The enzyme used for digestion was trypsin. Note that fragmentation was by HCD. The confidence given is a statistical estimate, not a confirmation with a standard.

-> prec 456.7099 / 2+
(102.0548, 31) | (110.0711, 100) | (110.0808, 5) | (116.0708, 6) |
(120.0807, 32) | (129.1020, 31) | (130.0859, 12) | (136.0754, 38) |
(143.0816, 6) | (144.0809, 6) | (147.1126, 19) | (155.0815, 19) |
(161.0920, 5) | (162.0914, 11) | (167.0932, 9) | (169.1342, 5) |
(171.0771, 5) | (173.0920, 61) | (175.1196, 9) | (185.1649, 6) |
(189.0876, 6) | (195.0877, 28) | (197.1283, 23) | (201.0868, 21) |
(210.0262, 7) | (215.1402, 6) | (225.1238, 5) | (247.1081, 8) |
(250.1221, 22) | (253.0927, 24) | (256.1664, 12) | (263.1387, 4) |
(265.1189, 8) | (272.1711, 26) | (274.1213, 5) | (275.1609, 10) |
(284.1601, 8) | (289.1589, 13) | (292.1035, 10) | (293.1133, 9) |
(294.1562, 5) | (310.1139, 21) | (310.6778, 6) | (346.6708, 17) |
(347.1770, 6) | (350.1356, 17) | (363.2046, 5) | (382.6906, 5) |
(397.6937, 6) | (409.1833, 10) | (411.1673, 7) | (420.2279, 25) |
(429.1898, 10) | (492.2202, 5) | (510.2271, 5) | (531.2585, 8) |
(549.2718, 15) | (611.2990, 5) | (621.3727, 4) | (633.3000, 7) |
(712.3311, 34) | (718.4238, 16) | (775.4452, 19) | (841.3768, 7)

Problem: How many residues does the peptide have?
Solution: The peptide is 8 residues long.

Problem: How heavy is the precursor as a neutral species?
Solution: 911.405 Da, where the mass equals 2 times (m/z − 1.00728).

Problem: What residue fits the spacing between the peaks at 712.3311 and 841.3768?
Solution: The gap comes to 129.0457. The residue that fits is glutamate (E), residue mass 129.0426.

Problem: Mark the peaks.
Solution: {"102.0548": "E immonium", "129.1020": "y1-H2O", "130.0859": "y1-NH3", "136.0754": "Y immonium", "147.1126": "y1", "173.0920": "a2", "201.0868": "b2", "250.1221": "y2", "274.1213": "GLC internal", "350.1356": "YEG internal", "363.2046": "y3", "420.2279": "y4", "531.2585": "y5-H2O", "549.2718": "y5", "712.3311": "y6", "841.3768": "y7"}

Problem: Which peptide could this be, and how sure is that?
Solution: AEYEGLCK (99%)